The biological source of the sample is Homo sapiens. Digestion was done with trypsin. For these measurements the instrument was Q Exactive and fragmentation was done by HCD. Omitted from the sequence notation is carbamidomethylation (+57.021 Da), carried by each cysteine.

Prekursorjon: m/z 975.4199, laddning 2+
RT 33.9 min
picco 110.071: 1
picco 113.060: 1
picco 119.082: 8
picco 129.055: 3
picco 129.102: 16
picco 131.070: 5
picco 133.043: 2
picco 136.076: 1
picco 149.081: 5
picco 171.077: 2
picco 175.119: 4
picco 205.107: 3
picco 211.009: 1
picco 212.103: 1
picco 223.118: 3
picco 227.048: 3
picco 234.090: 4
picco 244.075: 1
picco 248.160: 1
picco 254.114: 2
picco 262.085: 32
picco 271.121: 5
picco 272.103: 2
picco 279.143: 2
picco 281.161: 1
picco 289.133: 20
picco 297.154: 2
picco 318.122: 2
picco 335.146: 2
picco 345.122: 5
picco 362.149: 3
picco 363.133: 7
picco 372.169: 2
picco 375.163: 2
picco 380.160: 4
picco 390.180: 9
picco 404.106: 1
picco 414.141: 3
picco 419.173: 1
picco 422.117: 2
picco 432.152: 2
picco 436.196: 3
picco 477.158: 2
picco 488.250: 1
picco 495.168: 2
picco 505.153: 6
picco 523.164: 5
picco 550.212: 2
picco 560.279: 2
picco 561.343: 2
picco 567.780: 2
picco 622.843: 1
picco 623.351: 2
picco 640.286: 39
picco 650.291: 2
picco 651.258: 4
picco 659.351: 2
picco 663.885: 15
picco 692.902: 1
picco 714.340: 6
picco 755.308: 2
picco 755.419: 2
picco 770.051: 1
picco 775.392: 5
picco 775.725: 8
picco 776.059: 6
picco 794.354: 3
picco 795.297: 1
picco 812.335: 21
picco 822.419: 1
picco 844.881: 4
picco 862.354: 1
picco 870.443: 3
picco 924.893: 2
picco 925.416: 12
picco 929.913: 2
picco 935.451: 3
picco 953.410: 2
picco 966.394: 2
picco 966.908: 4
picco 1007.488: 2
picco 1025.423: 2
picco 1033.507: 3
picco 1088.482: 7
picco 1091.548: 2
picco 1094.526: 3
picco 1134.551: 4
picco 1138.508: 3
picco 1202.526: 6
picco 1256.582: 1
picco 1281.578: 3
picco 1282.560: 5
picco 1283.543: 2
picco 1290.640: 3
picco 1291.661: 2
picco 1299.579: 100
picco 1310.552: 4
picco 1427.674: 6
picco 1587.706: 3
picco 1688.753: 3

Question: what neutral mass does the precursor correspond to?
Multiplying (m/z − 1.00728) by 2 gives a neutral mass of 1948.825 Da.

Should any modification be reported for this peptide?
No, none to report.

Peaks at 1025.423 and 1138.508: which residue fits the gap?
Delta = 113.085; match: leucine or isoleucine (L/I) (residue mass 113.084).

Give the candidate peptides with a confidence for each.
TCTCKPNYIGDGFTCR (99%)

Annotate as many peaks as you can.
133.043: immonium C(cam)
136.076: immonium Y
175.119: y1
212.103: PN internal
234.090: a2
244.075: b2-H2O
262.085: b2
289.133: CK internal
318.122: y2-NH3
335.146: y2
345.122: b3-H2O
363.133: b3
372.169: TCK-H2O internal
375.163: PNY internal
390.180: TCK internal
404.106: CTC-H2O internal
419.173: y3-NH3
422.117: CTC internal
436.196: y3
488.250: PNYI internal
495.168: a4
505.153: b4-H2O
523.164: b4
550.212: CTCK internal
640.286: y5
650.291: y11++
651.258: b5
714.340: y12++
755.308: y6
794.354: y13++
812.335: y7
844.881: y14++
862.354: b7
924.893: y15++
925.416: y8
966.908: parent-NH3++
1025.423: b8
1088.482: y9
1138.508: b9
1202.526: y10
1281.578: y11-H2O
1282.560: y11-NH3
1299.579: y11
1310.552: b11
1427.674: y12
1587.706: y13
1688.753: y14

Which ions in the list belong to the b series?
b2, b3, b4, b5, b7, b8, b9 and b11.

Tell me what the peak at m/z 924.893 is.
The ion y15++ accounts for m/z 924.893: the last 15 residues (CTCKPNYIGDGFTCR), charge 2+.

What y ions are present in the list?
y1, y2, y3, y5, y6, y7, y8, y9, y10, y11, y12, y13, y14 and y15.